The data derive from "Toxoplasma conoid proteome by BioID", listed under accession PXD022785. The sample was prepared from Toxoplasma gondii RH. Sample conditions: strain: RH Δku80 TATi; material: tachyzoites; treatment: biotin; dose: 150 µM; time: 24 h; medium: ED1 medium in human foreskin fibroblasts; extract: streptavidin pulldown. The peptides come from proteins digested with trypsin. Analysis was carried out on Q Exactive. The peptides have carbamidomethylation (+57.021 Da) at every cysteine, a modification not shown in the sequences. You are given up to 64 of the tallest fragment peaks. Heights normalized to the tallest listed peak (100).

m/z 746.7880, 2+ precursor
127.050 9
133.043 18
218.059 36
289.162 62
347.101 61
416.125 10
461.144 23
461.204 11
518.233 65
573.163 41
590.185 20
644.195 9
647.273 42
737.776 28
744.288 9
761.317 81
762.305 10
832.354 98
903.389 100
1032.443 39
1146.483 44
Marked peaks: {"y2": 289.16, "y4": 461.20, "y5": 518.23, "y6": 647.27, "y7": 761.32, "y8": 832.35, "y9": 903.39, "y10": 1032.44, "y11": 1146.48, "b2": 218.06, "b3": 347.10, "b4": 461.14, "b5": 590.19, "y7-17": 744.29, "b5-17": 573.16, "b6-17": 644.20, "a1": 133.04, "prec-18^2": 737.78}
Shortlist:
#1 CGENEAANEGGDNR | 99%
PTMs: only the fixed ones | Elemental formula: C54H85N21O27S | Monoisotopic mass: 1491.5644 Da | Matched intensity: 96% | Protein: CorA family Mg2+ transporter protein (BN1205_106610, V4Z508) | Organism: Toxoplasma gondii